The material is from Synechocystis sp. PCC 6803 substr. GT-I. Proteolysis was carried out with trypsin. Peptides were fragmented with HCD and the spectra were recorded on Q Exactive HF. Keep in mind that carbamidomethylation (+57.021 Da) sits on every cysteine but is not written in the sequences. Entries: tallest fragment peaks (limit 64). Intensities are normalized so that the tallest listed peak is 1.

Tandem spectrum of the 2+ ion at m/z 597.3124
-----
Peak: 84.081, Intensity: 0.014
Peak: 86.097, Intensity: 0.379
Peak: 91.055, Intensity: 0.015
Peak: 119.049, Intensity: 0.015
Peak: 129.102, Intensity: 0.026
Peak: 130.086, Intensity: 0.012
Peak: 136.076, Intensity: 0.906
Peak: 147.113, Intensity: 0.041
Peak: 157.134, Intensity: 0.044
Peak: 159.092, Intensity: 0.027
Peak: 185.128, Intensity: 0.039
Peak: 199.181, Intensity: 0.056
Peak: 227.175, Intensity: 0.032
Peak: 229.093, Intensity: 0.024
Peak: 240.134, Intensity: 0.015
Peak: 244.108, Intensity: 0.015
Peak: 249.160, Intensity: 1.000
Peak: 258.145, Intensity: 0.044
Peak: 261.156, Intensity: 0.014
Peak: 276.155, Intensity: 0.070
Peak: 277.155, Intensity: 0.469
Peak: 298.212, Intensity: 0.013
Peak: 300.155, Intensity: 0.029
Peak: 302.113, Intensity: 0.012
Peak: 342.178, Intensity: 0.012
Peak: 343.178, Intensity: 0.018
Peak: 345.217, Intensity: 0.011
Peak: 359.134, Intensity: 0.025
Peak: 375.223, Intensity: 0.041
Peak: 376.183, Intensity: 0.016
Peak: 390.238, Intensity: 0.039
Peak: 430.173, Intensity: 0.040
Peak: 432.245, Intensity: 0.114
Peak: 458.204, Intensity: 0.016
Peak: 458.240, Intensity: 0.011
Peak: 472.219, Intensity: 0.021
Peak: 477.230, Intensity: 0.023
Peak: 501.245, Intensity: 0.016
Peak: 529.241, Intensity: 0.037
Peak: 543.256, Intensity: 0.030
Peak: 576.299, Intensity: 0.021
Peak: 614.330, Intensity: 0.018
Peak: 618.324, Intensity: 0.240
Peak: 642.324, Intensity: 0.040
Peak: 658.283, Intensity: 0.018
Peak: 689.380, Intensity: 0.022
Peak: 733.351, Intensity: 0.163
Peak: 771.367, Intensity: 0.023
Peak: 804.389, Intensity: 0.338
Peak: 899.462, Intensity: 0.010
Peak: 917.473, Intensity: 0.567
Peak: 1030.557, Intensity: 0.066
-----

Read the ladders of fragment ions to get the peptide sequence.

Charge 2+ and m/z 597.3124 put the neutral mass of the precursor at 1192.610 Da.

Start at 19.018 (water plus a proton) and follow the y series from the C-terminus:
y1 147.113: +128.095 = K
y2 276.155: +129.042 = E
y3 375.223: +99.068 = V
y4 432.245: +57.022 = G
y5 618.324: +186.079 = W
y6 733.351: +115.027 = D
y7 804.389: +71.038 = A
y8 917.473: +113.084 = L/I
y9 1030.557: +113.084 = L/I
Gap between the last y ion and the whole peptide (MH+): 163.06 = Y

Take a proton (1.007) as the start and read the b series from the N-terminus:
b2 277.155: +276.148 = a gap that fits L/I + Y (order open)
b3 390.238: +113.083 = L/I
b ion 576.299: +186.061 = a gap that fits W, or A + D, or E + G (order open)

The matching peptide is YLLADWGVEK; 1192.613 Da is its calculated mass. These steps cannot tell L from I.

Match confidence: secure
Peak annotations: {"147.113": "y1", "276.155": "y2", "375.223": "y3", "432.245": "y4", "618.324": "y5", "733.351": "y6", "804.389": "y7", "917.473": "y8", "1030.557": "y9", "277.155": "b2", "390.238": "b3", "576.299": "b5", "129.102": "y1-18", "130.086": "y1-17", "258.145": "y2-18", "899.462": "y8-18", "249.160": "a2", "157.134": "internal-LA-28", "185.128": "internal-LA", "199.181": "internal-LL-28", "227.175": "internal-LL", "244.108": "internal-WG", "298.212": "internal-LLA", "300.155": "internal-LAD", "302.113": "internal-DW", "343.178": "internal-WGV", "359.134": "internal-DWG", "430.173": "internal-ADWG", "458.204": "internal-DWGV", "472.219": "internal-WGVE", "84.081": "K-17 immonium", "86.097": "L/I immonium", "136.076": "Y immonium", "159.092": "W immonium"}